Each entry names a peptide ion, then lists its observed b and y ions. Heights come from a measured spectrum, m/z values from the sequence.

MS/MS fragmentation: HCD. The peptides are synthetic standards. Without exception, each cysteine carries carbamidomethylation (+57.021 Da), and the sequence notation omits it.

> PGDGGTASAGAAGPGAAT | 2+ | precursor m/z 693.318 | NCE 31
120.066 : 16 "y1+"
155.081 : 38 "b2+"
191.103 : 27 "y2+"
262.140 : 2 "y3+"
270.108 : 13 "b3+"
327.130 : 7 "b4+"
384.151 : 9 "b5+"
416.214 : 51 "y5+"
473.235 : 35 "y6+"
485.199 : 12 "b6+"
544.273 : 10 "y7+"
556.236 : 26 "b7+"
615.310 : 3 "y8+"
643.268 : 14 "b8+"
672.331 : 4 "y9+"
714.305 : 16 "b9+"
743.368 : 3 "y10+"
771.327 : 13 "b10+"
830.400 : 1 "y11+"
842.364 : 37 "b11+"
913.401 : 66 "b12+"
970.422 : 100 "b13+"
1124.497 : 24 "b15+"
1195.534 : 13 "b16+"
1266.571 : 2 "b17+"

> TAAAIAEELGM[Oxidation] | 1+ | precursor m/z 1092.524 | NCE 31
166.053 : 24 "y1+"
173.092 : 8 "b2+"
223.075 : 41 "y2+"
244.129 : 28 "b3+"
315.166 : 100 "b4+"
336.159 : 29 "y3+"
428.250 : 55 "b5+"
499.287 : 30 "b6+"
628.330 : 28 "b7+"
665.281 : 15 "y6+"
757.373 : 55 "b8+"
927.478 : 14 "b10+"

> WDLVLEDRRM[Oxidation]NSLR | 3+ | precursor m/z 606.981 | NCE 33
175.119 : 64 "y1+"
302.114 : 86 "b2+"
396.711 : 7 "y6++"
415.198 : 43 "b3+"
474.761 : 100 "y7++"
489.278 : 7 "y4+"
514.266 : 21 "b4+"
532.275 : 21 "y8++"
592.315 : 14 "b9++"
653.338 : 14 "y10++"
759.414 : 14 "y12++"
816.928 : 7 "y13++"
822.912 : 7 "b13++"
871.420 : 14 "b7+"

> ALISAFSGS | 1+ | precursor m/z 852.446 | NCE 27
106.050 : 2 "y1+"
163.071 : 5 "y2+"
185.128 : 51 "b2+"
250.103 : 33 "y3+"
298.213 : 64 "b3+"
385.245 : 60 "b4+"
397.172 : 100 "y4+"
456.282 : 98 "b5+"
468.209 : 40 "y5+"
555.241 : 73 "y6+"
603.350 : 75 "b6+"
668.325 : 31 "y7+"
690.382 : 53 "b7+"
747.404 : 20 "b8+"
781.409 : 4 "y8+"

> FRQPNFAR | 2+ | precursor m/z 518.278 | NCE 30
175.119 : 86 "y1+"
246.156 : 8 "y2+"
304.177 : 41 "b2+"
322.169 : 8 "b5++"
366.693 : 3 "y6++"
393.224 : 7 "y3+"
395.703 : 10 "b6++"
432.235 : 26 "b3+"
444.744 : 13 "y7++"
507.267 : 5 "y4+"
604.320 : 100 "y5+"
643.331 : 21 "b5+"
732.379 : 72 "y6+"
790.399 : 22 "b6+"
861.437 : 47 "b7+"

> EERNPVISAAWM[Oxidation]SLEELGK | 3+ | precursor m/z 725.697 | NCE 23
147.113 : 8 "y1+"
204.134 : 62 "y2+"
317.218 : 15 "y3+"
363.182 : 23 "b6++"
419.725 : 15 "b7++"
446.261 : 23 "y4+"
461.731 : 8 "y8++"
463.241 : 23 "b8++"
498.759 : 38 "b9++"
529.237 : 8 "b4+"
534.278 : 54 "b10++"
554.771 : 54 "y9++"
575.304 : 31 "y5+"
590.289 : 31 "y10++"
625.808 : 15 "y11++"
627.317 : 31 "b11++"
669.324 : 31 "y12++"
700.835 : 38 "b12++"
775.420 : 77 "y7+"
838.442 : 46 "b7+"
865.414 : 23 "b15++"
922.455 : 77 "y8+"
925.474 : 15 "b8+"
929.936 : 31 "b16++"
986.478 : 23 "b17++"
996.511 : 31 "b9+"
1014.988 : 8 "b18++"
1067.548 : 77 "b10+"
1108.534 : 100 "y9+"
1179.571 : 46 "y10+"
1250.609 : 15 "y11+"
1337.641 : 31 "y12+"
1450.725 : 15 "y13+"

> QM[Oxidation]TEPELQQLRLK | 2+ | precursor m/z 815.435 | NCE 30
147.113 : 3 "y1+"
260.197 : 3 "y2+"
276.101 : 13 "b2+"
377.149 : 3 "b3+"
416.298 : 8 "y3+"
506.192 : 8 "b4+"
529.382 : 6 "y4+"
562.843 : 32 "y9++"
627.364 : 2 "y10++"
657.441 : 12 "y5+"
677.888 : 6 "y11++"
685.840 : 2 "b11++"
742.382 : 6 "b12++"
751.406 : 3 "y12++"
785.499 : 16 "y6+"
898.583 : 13 "y7+"
1027.626 : 2 "y8+"
1124.679 : 100 "y9+"
1253.721 : 12 "y10+"
1354.769 : 22 "y11+"

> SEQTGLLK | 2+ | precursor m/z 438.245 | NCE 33
147.113 : 87 "y1+"
217.082 : 82 "b2+"
260.197 : 84 "y2+"
330.208 : 2 "y6++"
345.140 : 8 "b3+"
373.281 : 13 "y3+"
430.302 : 67 "y4+"
446.188 : 2 "b4+"
503.210 : 2 "b5+"
531.350 : 98 "y5+"
659.409 : 100 "y6+"
788.451 : 11 "y7+"